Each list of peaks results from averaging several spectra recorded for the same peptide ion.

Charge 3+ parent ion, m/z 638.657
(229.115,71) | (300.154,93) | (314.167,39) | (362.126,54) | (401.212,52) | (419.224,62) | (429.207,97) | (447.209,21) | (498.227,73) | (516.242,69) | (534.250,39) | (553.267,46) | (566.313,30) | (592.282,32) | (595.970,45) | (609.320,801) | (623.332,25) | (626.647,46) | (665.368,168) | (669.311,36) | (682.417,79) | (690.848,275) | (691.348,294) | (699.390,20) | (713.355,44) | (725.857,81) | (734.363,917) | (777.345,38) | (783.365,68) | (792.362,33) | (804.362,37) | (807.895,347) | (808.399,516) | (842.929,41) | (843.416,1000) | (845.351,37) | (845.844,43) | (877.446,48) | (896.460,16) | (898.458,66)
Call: EVAFSYPSRPDVMIFR, secure, 99%
PTMs: none
Calculated mass: 1912.9506 Da
Matched intensity: 84%
Explained peaks:
(229.115,71) <b2> | (300.154,93) <b3> | (314.167,39) <none> | (362.126,54) <none> | (401.212,52) <none> | (419.224,62) <a4> | (429.207,97) <b4-H2O> | (447.209,21) <b4> | (498.227,73) <none> | (516.242,69) <b5-H2O> | (534.250,39) <b5> | (553.267,46) <int. PSRPD> | (566.313,30) <y4> | (592.282,32) <none> | (595.970,45) <none> | (609.320,801) <y10++> | (623.332,25) <none> | (626.647,46) <none> | (665.368,168) <y5> | (669.311,36) <none> | (682.417,79) <none> | (690.848,275) <y11++> | (691.348,294) <y11++ M+1> | (699.390,20) <none> | (713.355,44) <none> | (725.857,81) <y12-NH3++> | (734.363,917) <y12++> | (777.345,38) <none> | (783.365,68) <none> | (792.362,33) <none> | (804.362,37) <none> | (807.895,347) <y13++> | (808.399,516) <y13++ M+1> | (842.929,41) <none> | (843.416,1000) <y14++> | (845.351,37) <none> | (845.844,43) <none> | (877.446,48) <y7> | (896.460,16) <none> | (898.458,66) <none>

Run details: The sample was obtained from Zea mays. Method used for fragmentation: CID.